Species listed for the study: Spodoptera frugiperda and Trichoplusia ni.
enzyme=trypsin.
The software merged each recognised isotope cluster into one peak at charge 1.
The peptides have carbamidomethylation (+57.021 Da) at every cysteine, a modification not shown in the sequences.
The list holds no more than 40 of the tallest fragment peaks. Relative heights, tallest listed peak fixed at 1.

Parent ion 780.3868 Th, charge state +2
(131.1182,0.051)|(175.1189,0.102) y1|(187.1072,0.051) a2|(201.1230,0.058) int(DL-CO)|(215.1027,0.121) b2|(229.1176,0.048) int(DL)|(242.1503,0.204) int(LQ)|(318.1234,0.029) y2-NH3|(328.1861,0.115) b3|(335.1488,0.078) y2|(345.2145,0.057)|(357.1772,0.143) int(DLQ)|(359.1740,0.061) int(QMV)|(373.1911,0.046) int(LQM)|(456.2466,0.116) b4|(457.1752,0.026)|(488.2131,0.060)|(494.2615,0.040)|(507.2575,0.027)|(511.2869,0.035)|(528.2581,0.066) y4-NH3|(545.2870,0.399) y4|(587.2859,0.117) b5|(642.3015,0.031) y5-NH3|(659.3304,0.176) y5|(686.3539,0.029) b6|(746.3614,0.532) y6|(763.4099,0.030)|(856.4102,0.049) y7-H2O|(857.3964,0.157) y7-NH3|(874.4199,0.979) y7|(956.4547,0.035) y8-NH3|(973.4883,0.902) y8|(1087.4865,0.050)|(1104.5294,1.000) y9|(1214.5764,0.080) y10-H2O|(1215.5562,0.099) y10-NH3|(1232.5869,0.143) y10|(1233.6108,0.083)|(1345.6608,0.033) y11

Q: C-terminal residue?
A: Arginine (R).

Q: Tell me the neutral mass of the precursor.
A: It is 1558.759 Da, since (m/z − 1.00728) × 2 gives that value.

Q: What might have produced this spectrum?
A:
1) VDLQMVQSNPICR	99%